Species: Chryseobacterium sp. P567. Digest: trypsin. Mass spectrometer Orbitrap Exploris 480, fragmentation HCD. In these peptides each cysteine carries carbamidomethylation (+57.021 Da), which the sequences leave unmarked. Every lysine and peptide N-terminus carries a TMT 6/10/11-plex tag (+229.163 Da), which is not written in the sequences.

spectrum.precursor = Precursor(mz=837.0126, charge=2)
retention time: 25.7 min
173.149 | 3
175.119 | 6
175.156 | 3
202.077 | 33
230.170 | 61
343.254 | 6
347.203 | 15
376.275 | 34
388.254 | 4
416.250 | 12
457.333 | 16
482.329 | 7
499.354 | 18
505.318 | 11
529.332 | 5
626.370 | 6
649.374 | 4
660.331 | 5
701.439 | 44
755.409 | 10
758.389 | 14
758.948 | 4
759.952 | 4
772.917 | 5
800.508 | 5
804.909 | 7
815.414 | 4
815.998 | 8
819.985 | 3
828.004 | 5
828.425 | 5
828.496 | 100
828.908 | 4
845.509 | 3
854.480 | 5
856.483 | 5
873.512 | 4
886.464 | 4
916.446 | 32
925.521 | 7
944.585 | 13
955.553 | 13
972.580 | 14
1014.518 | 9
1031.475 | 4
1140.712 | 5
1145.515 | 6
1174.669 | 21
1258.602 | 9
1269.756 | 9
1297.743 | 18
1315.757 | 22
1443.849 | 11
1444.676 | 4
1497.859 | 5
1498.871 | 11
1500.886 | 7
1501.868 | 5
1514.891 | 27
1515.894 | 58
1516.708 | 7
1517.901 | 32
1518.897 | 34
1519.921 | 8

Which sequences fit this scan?
IRPNYVPVEK, probability 99%

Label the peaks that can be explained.
230.170	whole tag
343.254	b_1
376.275	y_1
482.329	b_2-NH3
499.354	b_2
505.318	y_2
649.374	b_9²⁺
701.439	y_4
800.508	y_5
828.004	precursor-H2O²⁺
828.496	precursor-NH3²⁺
856.483	b_5-NH3
873.512	b_5
944.585	a_6
955.553	b_6-NH3
972.580	b_6
1174.669	y_8
1269.756	a_9
1297.743	b_9

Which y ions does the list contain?
y1, y2, y4, y5 and y8.

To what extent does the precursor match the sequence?
Theoretical m/z 837.0112; mass error +1.7 ppm.

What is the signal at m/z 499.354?
It is b_2 at m/z 499.354: the first 2 residues (IR), charge 1+.